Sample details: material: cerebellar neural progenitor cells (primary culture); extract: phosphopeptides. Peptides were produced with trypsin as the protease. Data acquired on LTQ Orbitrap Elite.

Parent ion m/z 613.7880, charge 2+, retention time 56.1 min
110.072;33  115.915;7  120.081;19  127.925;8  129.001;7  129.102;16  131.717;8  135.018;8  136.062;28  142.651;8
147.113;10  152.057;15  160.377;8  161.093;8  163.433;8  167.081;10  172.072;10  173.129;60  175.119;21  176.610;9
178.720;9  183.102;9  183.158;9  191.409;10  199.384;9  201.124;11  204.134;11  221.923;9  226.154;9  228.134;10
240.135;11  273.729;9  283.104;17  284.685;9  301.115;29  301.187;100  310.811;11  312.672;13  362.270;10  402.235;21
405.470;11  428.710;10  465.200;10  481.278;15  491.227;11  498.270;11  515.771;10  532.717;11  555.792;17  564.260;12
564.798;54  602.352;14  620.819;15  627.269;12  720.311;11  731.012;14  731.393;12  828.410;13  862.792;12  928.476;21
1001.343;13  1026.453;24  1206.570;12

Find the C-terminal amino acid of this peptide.
K, lysine.

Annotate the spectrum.
129.102,y1-H2O
147.113,y1
173.129,a2
201.124,b2
204.134,y2
301.187,y3
402.235,y4
564.798,parent-H3PO4²⁺
602.352,y6
731.393,y7
828.410,b8-H3PO4
928.476,y9-H3PO4
1026.453,y9

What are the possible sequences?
{"TVS[Phospho]QESLTPGK": 0.99}